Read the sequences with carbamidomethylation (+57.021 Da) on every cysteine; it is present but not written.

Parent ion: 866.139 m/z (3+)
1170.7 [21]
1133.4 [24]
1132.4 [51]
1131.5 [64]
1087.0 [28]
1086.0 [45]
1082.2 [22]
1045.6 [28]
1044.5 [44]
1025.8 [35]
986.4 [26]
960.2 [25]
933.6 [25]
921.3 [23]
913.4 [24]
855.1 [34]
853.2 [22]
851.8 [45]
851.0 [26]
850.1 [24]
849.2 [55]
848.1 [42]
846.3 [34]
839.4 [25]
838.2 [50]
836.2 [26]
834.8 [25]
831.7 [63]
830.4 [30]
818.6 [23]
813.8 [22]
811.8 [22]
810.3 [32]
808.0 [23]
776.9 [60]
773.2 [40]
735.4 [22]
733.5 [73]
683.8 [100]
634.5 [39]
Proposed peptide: AGAAPNPIFDIEAVVSPTSVLLTWK
Match probability: 60%
Could also be: anything else (confidence 40%)
Fragment matches:
1170.7 [21] unassigned
1133.4 [24] unassigned
1132.4 [51] y10 isotope
1131.5 [64] y10
1087.0 [28] unassigned
1086.0 [45] unassigned
1082.2 [22] b22++
1045.6 [28] y9 isotope
1044.5 [44] y9
1025.8 [35] b21++
986.4 [26] unassigned
960.2 [25] unassigned
933.6 [25] unassigned
921.3 [23] unassigned
913.4 [24] unassigned
855.1 [34] unassigned
853.2 [22] unassigned
851.8 [45] unassigned
851.0 [26] unassigned
850.1 [24] unassigned
849.2 [55] unassigned
848.1 [42] unassigned
846.3 [34] y7
839.4 [25] unassigned
838.2 [50] unassigned
836.2 [26] unassigned
834.8 [25] unassigned
831.7 [63] unassigned
830.4 [30] unassigned
818.6 [23] unassigned
813.8 [22] unassigned
811.8 [22] unassigned
810.3 [32] unassigned
808.0 [23] unassigned
776.9 [60] b16++
773.2 [40] unassigned
735.4 [22] unassigned
733.5 [73] b15++
683.8 [100] b14++
634.5 [39] b13++

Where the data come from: The proteins underwent trypsin digestion. The experiment used CID for fragmentation. Expect fragment mass errors of up to 0.5 m/z.